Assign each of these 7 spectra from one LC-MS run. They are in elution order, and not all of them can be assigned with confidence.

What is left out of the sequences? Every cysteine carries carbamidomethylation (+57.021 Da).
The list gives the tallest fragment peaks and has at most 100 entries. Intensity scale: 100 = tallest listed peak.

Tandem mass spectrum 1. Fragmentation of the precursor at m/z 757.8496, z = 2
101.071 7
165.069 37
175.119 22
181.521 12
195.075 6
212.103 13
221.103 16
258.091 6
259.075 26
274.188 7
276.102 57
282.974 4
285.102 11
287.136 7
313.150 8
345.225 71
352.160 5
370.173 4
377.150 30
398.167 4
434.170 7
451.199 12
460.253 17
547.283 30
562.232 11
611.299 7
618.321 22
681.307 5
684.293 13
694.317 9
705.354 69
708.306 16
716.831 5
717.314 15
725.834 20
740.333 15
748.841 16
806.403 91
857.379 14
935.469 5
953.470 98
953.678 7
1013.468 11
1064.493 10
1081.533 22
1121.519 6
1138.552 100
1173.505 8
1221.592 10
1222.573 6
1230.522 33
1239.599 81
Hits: unknown

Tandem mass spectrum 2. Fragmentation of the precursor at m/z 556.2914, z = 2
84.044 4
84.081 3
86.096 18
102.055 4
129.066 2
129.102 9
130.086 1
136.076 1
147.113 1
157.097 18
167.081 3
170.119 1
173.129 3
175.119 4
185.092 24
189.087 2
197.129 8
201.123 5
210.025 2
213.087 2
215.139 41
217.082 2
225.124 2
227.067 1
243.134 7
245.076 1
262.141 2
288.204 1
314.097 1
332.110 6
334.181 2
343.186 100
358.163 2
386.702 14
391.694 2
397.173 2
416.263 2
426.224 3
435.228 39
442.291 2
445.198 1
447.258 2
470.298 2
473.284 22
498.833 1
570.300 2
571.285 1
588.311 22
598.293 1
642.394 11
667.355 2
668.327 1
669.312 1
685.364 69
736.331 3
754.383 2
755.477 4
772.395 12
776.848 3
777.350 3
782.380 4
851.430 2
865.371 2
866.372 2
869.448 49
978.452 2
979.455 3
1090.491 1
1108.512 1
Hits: no confident match

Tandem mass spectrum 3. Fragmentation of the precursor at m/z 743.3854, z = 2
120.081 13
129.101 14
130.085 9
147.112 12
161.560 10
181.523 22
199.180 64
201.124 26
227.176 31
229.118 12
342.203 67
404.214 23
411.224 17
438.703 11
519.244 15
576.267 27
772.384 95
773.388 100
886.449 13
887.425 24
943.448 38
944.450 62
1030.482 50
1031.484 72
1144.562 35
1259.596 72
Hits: no peptide assigned
Part of the spectrum fits: ILDLSGNPVGDEGAK/2 at m/z 742.88, with y1 147.112, b2 227.176, b3 342.203, y4 404.214, y5 519.244, y8 772.384, y10 943.448, y11 1030.482

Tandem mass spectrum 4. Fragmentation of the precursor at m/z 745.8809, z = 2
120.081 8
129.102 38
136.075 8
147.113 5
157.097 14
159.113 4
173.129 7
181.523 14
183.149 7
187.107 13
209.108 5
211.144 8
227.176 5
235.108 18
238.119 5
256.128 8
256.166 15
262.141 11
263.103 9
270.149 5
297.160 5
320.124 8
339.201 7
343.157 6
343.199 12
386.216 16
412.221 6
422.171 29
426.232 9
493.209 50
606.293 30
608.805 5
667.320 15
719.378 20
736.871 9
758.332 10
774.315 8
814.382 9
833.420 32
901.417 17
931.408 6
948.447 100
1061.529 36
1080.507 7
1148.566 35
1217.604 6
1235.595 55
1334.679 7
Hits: not identified

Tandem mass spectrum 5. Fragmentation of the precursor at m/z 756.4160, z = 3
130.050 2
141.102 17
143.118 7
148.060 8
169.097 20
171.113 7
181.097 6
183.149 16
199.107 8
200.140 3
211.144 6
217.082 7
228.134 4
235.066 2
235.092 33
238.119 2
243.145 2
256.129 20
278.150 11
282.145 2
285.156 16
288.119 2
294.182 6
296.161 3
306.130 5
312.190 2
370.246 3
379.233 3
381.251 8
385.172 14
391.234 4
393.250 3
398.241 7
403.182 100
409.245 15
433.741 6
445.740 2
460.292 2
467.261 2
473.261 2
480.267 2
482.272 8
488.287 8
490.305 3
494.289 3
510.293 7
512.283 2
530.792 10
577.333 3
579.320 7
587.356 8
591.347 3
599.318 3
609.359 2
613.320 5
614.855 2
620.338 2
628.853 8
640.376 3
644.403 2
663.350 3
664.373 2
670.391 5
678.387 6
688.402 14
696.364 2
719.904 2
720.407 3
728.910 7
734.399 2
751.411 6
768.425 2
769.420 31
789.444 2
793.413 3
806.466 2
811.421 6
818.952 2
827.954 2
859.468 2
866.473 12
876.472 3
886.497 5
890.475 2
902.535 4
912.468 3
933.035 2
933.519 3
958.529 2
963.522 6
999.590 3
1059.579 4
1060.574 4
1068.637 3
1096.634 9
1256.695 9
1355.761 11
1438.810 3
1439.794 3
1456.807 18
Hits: not identified

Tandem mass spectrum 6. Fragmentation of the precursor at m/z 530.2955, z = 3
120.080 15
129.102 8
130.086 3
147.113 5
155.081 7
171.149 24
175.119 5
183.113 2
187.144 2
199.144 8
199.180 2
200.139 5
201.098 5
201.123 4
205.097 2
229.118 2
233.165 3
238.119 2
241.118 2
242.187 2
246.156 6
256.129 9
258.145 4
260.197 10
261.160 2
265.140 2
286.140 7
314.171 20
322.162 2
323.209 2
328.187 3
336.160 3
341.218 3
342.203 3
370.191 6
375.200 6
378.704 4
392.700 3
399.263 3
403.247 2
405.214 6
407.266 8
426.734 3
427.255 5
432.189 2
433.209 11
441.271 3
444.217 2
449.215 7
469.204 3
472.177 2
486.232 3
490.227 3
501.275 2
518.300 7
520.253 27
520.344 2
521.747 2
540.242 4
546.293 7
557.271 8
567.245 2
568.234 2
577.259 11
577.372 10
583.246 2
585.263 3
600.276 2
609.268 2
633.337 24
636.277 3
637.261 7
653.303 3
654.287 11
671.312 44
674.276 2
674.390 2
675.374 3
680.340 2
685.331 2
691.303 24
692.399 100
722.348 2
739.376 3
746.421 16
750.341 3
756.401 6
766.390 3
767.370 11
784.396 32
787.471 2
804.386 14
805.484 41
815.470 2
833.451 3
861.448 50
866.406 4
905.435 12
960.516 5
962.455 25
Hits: no confident match

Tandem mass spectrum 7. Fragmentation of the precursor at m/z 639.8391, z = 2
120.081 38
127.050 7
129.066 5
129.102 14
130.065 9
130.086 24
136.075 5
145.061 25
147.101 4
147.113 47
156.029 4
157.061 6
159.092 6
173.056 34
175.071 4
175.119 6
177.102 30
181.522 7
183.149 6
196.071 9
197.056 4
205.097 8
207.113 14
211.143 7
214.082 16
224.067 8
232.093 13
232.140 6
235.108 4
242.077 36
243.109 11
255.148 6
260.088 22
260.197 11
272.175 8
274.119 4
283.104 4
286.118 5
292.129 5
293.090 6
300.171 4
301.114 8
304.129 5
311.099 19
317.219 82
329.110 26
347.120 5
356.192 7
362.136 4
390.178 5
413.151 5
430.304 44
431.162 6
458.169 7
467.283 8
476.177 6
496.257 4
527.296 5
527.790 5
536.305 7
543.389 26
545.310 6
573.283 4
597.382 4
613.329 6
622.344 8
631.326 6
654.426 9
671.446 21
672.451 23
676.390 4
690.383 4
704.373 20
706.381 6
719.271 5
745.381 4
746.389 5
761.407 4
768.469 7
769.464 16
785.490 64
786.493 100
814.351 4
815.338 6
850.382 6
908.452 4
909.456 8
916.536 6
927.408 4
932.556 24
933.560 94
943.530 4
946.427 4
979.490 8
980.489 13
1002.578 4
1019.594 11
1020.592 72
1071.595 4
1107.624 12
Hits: unidentified

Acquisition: Sample species: Lathyrus oleraceus. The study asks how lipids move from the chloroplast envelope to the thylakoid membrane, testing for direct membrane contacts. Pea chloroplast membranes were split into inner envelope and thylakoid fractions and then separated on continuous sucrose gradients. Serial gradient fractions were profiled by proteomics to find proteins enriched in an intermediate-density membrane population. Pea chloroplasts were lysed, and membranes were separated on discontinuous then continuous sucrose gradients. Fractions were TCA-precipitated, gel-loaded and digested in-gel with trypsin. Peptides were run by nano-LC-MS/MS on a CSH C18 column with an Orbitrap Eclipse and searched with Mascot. Experimental condition: material: chloroplast membrane fraction; extract: sucrose gradient membrane fraction, in-gel tryptic digest. Enzyme used for proteolysis: trypsin. Note that the instrument was Orbitrap Eclipse.